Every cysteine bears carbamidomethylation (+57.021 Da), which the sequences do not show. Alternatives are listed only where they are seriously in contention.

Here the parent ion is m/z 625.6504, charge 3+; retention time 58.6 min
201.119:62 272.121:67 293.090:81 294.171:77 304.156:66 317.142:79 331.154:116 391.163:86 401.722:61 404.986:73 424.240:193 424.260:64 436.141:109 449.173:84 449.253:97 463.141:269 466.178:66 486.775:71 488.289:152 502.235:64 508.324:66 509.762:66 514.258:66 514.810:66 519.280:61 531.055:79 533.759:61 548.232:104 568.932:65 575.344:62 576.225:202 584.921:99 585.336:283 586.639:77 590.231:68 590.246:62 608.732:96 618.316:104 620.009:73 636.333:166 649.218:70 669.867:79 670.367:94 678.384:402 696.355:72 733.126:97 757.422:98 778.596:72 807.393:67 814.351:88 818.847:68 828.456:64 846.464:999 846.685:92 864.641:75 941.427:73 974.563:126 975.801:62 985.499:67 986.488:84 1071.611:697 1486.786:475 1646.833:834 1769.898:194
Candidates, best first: {"DLCMGNIPKPLSTATTR": "high, 90%"}
Theoretical neutral mass: 1873.9390 Da | Precursor mass error: -5.1 ppm | Measured neutral mass: 1873.929 Da | Stretches of unproven order: D1-L2, G5-I7, P10-L11, S12-R17
Peak annotations: 636.33 is y6, 846.46 is y8, 974.56 is y9, 1071.61 is y10, 678.38 is y13(2+), 1486.79 is y14, 1646.83 is y15, 618.32 is y6-H2O, 828.46 is y8-H2O, 669.87 is y13-NH3(2+), 463.14 is int CMGN, 670.37 is y13-NH3(2+) M+1

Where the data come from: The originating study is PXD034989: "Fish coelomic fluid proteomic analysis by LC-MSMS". Peptides were generated by digestion with trypsin. What were the spectra measured on? timsTOF Pro.